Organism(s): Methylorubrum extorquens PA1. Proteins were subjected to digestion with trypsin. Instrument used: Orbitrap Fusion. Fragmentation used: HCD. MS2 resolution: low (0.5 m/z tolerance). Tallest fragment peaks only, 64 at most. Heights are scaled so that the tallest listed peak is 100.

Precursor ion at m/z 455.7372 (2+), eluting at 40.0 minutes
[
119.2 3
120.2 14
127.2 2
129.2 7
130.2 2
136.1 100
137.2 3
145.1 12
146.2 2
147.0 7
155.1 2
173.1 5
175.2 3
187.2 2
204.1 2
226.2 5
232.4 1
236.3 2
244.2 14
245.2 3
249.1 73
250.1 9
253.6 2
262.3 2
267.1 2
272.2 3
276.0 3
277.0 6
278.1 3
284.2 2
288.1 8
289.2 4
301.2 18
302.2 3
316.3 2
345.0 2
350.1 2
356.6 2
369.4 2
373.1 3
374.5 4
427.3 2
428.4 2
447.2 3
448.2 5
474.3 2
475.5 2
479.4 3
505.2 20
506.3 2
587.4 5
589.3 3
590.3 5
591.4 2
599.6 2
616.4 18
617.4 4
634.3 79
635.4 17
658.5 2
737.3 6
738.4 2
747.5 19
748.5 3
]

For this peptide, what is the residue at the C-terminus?
It is lysine (K).

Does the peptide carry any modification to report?
No.

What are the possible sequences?
YIEGFGPK (99%)

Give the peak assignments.
y1 147.0
y2 244.2
y3 301.2
y4 448.2
y5 505.2
y6 634.3
y7 747.5
b2 277.0
y1-18 129.2
y2-18 226.2
y3-17 284.2
a2 249.1
imm F 120.2
y5 iso1 506.3
y6 iso1 635.4
y7 iso1 748.5